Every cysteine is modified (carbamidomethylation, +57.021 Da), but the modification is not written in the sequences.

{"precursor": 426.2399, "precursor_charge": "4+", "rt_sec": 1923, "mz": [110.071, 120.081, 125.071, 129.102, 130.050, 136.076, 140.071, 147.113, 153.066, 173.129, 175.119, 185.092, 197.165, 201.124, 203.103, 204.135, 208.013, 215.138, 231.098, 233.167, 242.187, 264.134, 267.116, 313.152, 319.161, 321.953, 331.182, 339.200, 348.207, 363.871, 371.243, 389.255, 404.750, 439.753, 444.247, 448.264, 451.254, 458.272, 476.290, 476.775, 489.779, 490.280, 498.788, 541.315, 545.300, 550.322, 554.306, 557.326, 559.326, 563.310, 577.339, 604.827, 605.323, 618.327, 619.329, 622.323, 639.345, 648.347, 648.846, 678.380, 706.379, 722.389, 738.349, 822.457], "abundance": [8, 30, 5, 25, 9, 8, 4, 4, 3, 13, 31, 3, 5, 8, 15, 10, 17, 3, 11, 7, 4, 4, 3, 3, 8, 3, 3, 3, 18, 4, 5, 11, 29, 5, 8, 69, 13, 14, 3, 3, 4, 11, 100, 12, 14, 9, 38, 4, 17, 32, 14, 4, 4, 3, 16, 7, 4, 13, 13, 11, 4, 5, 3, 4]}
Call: KLFSTETSLQVHRR
How sure: secure
PTMs: none
Bonds covered: 9 of 13
Observed mass: 1700.930 Da
Order taken from the database: K1-L2, Q10-R13
Fragment ions: 110.071 -> H immonium | 120.081 -> F immonium | 173.129 -> int SL-CO | 175.119 -> y1 | 201.124 -> int SL | 203.103 -> int TE-CO | 231.098 -> int TE | 242.187 -> b2 | 348.207 -> y5++ | 371.243 -> b3-H2O | 389.255 -> b3 | 404.750 -> y6++ | 439.753 -> y7-NH3++ | 448.264 -> y7++ | 451.254 -> y3-NH3 | 458.272 -> b4-H2O | 476.290 -> b4 | 489.779 -> y8-H2O++ | 490.280 -> y8-NH3++ | 498.788 -> y8++ | 550.322 -> y4-NH3 | 554.306 -> y9-H2O++ | 559.326 -> b5-H2O | 563.310 -> y9++ | 577.339 -> b5 | 604.827 -> y10-H2O++ | 605.323 -> y10-NH3++ | 648.347 -> y11-H2O++ | 648.846 -> y11-NH3++ | 678.380 -> y5-NH3 | 706.379 -> b6

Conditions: The specimen is from Homo sapiens. Digestion of the proteins employed trypsin. The method of fragmentation was HCD.